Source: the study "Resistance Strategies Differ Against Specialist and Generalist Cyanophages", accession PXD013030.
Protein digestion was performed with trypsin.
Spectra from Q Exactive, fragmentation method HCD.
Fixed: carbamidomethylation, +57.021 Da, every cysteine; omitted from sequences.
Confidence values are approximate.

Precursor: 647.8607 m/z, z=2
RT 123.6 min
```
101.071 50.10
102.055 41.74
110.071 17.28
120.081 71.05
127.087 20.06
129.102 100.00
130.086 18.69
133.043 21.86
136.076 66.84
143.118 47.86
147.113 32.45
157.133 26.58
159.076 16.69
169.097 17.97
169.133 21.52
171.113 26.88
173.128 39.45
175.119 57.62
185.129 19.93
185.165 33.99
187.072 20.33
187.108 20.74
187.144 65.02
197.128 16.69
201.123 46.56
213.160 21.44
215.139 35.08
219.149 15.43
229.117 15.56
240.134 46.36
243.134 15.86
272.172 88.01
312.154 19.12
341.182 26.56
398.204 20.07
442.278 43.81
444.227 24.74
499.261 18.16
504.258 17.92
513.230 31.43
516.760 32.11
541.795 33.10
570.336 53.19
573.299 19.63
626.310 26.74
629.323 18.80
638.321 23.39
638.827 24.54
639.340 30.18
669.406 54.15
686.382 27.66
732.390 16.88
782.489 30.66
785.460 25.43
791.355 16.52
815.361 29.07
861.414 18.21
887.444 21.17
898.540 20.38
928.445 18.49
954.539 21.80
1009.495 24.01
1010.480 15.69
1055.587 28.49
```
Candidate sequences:
1) [-17.0265]-QKTGDIVQGLPR: firm, 99%
PTMs: cyclisation to pyroglutamate on the N-terminus | Chemical formula: C56H95N17O18 | Mass error: +2.1 ppm | Intensity explained: 29% | Bonds covered: 9 of 11
Matched peaks: immonium Q (101.071), y1 (175.119), b2 (240.134), y2 (272.172), b3 (341.182), b4 (398.204), y4 (442.278), b5 (513.230), y5 (570.336), b6 (626.310), y6 (669.406), y7 (782.489), y9 (954.539), y10 (1055.587)